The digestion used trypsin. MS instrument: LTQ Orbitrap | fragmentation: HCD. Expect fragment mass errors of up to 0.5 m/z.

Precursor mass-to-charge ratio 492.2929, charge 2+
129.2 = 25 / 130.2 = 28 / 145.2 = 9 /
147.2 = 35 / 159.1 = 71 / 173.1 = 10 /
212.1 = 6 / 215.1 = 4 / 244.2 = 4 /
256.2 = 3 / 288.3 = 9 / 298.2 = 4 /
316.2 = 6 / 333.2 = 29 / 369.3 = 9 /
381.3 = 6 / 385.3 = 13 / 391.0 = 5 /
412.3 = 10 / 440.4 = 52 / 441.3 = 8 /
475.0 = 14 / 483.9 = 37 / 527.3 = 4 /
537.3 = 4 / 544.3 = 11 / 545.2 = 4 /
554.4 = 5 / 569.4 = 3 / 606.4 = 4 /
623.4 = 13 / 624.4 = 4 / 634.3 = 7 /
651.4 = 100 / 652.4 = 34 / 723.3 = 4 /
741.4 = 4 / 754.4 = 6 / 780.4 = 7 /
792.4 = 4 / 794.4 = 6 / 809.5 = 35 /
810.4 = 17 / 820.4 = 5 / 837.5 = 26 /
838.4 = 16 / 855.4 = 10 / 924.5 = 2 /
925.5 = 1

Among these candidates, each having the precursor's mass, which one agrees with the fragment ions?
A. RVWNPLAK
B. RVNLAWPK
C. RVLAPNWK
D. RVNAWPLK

Which one? C, RVLAPNWK.

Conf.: 99%
Annotated peaks:
147.2  y1
333.2  y2
544.3  y4
256.2  b2
369.3  b3
440.4  b4
537.3  b5
651.4  b6
837.5  b7
130.2  y1-NH3
316.2  y2-NH3
527.3  y4-NH3
634.3  b6-NH3
820.4  b7-NH3
412.3  a4
623.4  a6
129.2  a1 or y1-H2O
809.5  a7 or y7-H2O
159.1  imm(W)
441.3  b4 iso1
545.2  y4 iso1
652.4  b6 iso1
838.4  b7 iso1